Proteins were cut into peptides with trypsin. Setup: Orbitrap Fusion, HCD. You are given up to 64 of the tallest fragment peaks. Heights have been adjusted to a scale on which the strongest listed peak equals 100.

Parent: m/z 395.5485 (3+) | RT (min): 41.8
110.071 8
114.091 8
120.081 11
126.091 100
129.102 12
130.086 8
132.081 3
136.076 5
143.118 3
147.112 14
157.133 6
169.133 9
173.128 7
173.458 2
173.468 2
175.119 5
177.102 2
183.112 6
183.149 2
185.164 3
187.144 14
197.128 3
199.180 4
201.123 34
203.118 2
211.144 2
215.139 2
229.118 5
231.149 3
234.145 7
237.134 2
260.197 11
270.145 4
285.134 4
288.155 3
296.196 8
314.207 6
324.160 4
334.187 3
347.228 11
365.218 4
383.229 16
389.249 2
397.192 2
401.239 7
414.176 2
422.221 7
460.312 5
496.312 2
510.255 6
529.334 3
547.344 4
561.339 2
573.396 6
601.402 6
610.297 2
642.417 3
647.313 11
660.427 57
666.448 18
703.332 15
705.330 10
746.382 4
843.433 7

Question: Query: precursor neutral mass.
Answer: With 1.00728 as the proton mass, (m/z − 1.00728) × 3 = 1183.624 Da.

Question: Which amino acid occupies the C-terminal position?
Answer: K, that is, lysine.

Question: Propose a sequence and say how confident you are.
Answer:
1. LDLPVHFESK - 99%

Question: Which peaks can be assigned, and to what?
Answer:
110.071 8 imm. H
114.091 8 ?
120.081 11 imm. F
126.091 100 ?
129.102 12 y1-H2O
130.086 8 y1-NH3
132.081 3 ?
136.076 5 ?
143.118 3 ?
147.112 14 y1
157.133 6 ?
169.133 9 ?
173.128 7 ?
173.458 2 ?
173.468 2 ?
175.119 5 ?
177.102 2 ?
183.112 6 ?
183.149 2 ?
185.164 3 ?
187.144 14 ?
197.128 3 ?
199.180 4 ?
201.123 34 a2
203.118 2 ?
211.144 2 ?
215.139 2 ?
229.118 5 b2
231.149 3 ?
234.145 7 y2
237.134 2 ?
260.197 11 ?
270.145 4 ?
285.134 4 ?
288.155 3 ?
296.196 8 ?
314.207 6 a3
324.160 4 y5++
334.187 3 internal PVH
347.228 11 ?
365.218 4 ?
383.229 16 ?
389.249 2 ?
397.192 2 ?
401.239 7 ?
414.176 2 internal HFE
422.221 7 y7++
460.312 5 ?
496.312 2 ?
510.255 6 y4
529.334 3 ?
547.344 4 ?
561.339 2 ?
573.396 6 ?
601.402 6 ?
610.297 2 internal PVHFE
642.417 3 ?
647.313 11 y5
660.427 57 ?
666.448 18 ?
703.332 15 ?
705.330 10 ?
746.382 4 y6
843.433 7 y7